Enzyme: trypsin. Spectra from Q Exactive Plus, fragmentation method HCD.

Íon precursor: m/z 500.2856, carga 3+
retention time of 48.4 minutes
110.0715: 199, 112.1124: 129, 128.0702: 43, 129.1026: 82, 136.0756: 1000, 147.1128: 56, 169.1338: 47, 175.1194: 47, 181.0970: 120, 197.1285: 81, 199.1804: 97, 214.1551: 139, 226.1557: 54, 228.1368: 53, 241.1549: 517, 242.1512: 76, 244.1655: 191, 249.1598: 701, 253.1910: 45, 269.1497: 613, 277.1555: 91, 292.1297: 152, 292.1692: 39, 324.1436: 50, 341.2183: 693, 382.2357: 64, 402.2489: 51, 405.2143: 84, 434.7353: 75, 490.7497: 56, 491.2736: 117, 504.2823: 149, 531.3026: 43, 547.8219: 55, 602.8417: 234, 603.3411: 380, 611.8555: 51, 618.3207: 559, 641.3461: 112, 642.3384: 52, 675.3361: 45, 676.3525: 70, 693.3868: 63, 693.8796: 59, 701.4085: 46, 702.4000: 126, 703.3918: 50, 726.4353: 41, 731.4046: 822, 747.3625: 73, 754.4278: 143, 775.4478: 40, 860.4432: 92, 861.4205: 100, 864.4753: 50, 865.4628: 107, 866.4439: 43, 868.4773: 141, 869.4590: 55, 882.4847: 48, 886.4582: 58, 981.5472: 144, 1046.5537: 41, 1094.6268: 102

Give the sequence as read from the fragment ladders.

With m/z 500.2856 and charge 3+, the precursor has a neutral mass of 1497.835 Da.

Starting from water plus a proton (19.018), the y series reads from the C-terminus:
y1 147.1128: +128.0950 = K
y2 244.1655: +97.0527 = P
y3 341.2183: +97.0528 = P
y4 504.2823: +163.0640 = Y
y5 641.3461: +137.0638 = H
y6 754.4278: +113.0817 = L/I
y7 868.4773: +114.0495 = N
y8 981.5472: +113.0699 = L/I
y9 1094.6268: +113.0796 = L/I
How far from the last y ion to MH+? 404.22 = a gap that this step does not resolve

Stepping through the b ions from the N-terminus, beginning from a proton (1.007):
b2 277.1555: +276.1482 = a gap (could be L/I + Y, in either order)
b3 405.2143: +128.0588 = Q

Together the steps give {276.1482}QLLNLHYPPK, with each open stretch written as its mass. I and L are not distinguished.

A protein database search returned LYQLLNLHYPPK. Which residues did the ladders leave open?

276.1482 Da is LY, whose residues add up to 276.147.
Peptide mass: 1497.834 Da (calculated).

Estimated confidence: 99%
Ion assignments:
mz,ion
110.0715,imm H
129.1026,y1-H2O
136.0756,imm Y
147.1128,y1
214.1551,internal-QL-CO
226.1557,y2-H2O
228.1368,internal-LN
242.1512,internal-QL
244.1655,y2
249.1598,a2
277.1555,b2
292.1297,internal-YQ
341.2183,y3
405.2143,b3
434.7353,y7(2+)
491.2736,y8(2+)
504.2823,y4
547.8219,y9(2+)
603.3411,y10-NH3(2+)
611.8555,y10(2+)
641.3461,y5
693.3868,y11(2+)
754.4278,y6
868.4773,y7
981.5472,y8
1094.6268,y9